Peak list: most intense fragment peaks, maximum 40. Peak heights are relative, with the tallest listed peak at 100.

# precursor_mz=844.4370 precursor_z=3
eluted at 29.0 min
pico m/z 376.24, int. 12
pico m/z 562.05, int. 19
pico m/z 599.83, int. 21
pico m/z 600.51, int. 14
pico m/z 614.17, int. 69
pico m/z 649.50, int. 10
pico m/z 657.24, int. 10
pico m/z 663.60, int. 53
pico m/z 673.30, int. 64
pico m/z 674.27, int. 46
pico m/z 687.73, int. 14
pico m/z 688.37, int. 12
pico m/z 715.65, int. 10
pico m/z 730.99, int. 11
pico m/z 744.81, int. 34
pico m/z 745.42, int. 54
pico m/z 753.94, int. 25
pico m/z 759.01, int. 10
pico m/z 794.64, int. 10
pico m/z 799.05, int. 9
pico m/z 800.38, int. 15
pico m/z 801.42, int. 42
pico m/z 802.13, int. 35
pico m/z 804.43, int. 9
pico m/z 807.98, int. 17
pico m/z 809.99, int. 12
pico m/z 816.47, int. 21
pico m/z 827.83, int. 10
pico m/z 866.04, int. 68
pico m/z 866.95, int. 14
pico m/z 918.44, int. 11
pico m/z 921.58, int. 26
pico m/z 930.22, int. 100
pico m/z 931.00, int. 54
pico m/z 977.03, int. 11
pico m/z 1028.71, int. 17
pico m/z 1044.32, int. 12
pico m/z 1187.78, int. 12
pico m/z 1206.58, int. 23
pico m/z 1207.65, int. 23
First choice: (tmt)-SNVC(cam)IN(deam)GNHVYLEQPEAK(tmt), 50% or (tmt)-SNVC(cam)INGN(deam)HVYLEQPEAK(tmt), 30% or (tmt)-SN(deam)VC(cam)INGNHVYLEQPEAK(tmt), 10%
From protein: Rab11 family-interacting protein 1 (RAB11FIP1, Q6WKZ4)
Location: 315-332
Measured neutral mass: 2530.289 Da
Ion assignments under the best match: 376.24 is y1, 614.17 is b9^2, 663.60 is b10^2, 673.30 is y4, 744.81 is b11^2, 801.42 is y5, 866.04 is b13^2, 918.44 is b6, 921.58 is y14^2, 930.22 is b14^2, 1206.58 is y8

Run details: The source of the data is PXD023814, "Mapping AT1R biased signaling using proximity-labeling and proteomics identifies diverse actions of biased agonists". The sample was obtained from Homo sapiens. Protease used: trypsin. Fragmentation mode: CID. MS2 resolution: low (0.5 m/z tolerance).